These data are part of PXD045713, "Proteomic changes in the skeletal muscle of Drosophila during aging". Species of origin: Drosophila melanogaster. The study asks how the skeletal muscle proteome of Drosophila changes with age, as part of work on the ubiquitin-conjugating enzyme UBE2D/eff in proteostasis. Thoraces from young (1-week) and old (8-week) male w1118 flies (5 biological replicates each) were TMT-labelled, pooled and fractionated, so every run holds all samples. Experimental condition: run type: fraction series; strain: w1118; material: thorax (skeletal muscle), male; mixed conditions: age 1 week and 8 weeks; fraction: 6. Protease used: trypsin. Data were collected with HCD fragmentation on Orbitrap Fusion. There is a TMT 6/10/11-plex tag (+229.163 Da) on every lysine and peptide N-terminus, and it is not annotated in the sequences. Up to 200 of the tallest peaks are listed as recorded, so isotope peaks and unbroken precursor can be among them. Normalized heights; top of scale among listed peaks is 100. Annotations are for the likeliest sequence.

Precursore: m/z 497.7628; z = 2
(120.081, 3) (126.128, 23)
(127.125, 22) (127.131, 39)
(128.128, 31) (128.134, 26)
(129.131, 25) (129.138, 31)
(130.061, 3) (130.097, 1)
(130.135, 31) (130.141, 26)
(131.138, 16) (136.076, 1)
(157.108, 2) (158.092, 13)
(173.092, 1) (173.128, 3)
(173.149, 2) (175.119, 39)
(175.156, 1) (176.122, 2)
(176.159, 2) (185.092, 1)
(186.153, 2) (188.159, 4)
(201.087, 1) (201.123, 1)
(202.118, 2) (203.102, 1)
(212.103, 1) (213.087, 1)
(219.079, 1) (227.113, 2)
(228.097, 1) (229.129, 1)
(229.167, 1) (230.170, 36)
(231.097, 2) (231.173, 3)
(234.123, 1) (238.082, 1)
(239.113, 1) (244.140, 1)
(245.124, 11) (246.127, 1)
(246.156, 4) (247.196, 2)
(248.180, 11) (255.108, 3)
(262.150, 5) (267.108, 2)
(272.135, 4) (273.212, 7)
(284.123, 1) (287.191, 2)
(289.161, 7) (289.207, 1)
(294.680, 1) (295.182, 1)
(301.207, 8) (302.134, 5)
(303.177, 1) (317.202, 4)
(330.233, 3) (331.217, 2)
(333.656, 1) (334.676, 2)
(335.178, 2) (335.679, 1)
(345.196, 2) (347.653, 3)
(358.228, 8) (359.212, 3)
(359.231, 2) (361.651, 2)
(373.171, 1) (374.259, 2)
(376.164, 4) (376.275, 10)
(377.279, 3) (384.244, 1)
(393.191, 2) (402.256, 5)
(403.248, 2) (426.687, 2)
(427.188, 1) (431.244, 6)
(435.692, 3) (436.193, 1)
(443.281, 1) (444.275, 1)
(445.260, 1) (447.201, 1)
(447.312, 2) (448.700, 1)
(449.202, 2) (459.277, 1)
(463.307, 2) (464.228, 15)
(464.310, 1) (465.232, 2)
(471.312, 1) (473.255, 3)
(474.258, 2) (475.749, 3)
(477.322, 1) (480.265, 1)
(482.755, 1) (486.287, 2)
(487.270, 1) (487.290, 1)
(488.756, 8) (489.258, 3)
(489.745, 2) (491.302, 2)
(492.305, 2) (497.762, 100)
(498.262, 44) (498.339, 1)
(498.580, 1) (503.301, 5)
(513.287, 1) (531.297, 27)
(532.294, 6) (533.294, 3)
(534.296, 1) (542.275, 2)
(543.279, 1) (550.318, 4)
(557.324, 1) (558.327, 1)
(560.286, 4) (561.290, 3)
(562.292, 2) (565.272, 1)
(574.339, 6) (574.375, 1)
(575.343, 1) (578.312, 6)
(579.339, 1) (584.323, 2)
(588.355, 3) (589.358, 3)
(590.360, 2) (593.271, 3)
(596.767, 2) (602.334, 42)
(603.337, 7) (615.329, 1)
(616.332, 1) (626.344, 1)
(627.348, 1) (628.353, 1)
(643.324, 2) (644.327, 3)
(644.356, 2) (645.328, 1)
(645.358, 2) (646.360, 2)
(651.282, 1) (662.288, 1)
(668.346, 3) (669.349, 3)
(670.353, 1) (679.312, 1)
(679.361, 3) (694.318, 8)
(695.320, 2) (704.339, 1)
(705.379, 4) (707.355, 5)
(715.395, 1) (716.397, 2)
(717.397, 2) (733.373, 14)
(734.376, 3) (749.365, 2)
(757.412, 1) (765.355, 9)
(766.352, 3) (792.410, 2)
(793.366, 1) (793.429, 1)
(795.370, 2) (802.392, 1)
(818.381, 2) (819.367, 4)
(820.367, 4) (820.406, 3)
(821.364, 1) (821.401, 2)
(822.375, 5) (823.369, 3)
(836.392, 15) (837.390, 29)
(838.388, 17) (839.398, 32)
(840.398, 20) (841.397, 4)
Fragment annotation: 497.762 [prec^2]; 498.262 [prec^2 M+1]; 602.334 [b4]; 127.131 [reporter ion]; 175.119 [y1]; 230.170 [intact tag]; 128.128 [reporter ion]; 129.138 [reporter ion]; 130.135 [reporter ion]; 531.297 [b3]; 128.134 [reporter ion]; 130.141 [reporter ion]; 129.131 [reporter ion]; 126.128 [reporter ion]; 127.125 [reporter ion]; 131.138 [reporter ion]; 464.228 [y4]; 733.373 [b5]; 158.092 [y1-17]; 245.124 [y2-17]; 301.207 [b1]; 694.318 [y6]; 488.756 [prec-18^2]; 273.212 [a1]; 603.337 [b4 M+1]; 574.339 [a4]; 402.256 [b2]; 503.301 [a3]; 262.150 [y2]; 302.134 [int TEA]; 705.379 [a5]; 376.164 [y3-17]; 734.376 [b5 M+1]; 820.406 [b6]; 489.258 [prec-18^2 M+1]; 231.173 [intact tag M+1]; 593.271 [y5]; 792.410 [a6]; 176.122 [y1 M+1]; 695.320 [y6 M+1]; 584.323 [b4-18]; 393.191 [y3]; 465.232 [y4 M+1]; 374.259 [a2]; 157.108 [y1-18]; 447.201 [y4-17]; 284.123 [int TEA-18]; 246.127 [y2-17 M+1]; 384.244 [b2-18]; 802.392 [b6-18]; 244.140 [y2-18]; 575.343 [a4 M+1]; 513.287 [b3-18]
Proposed peptide: ATEAMSR, 0.99
Precursor error: -0.6 ppm; Explained intensity: 63%; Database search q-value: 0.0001; Protein: Junctophilin (jp, Q966S5); Location: 982-988; Species: Drosophila melanogaster; Observed mass: 993.511 Da; Stretches of unproven order: none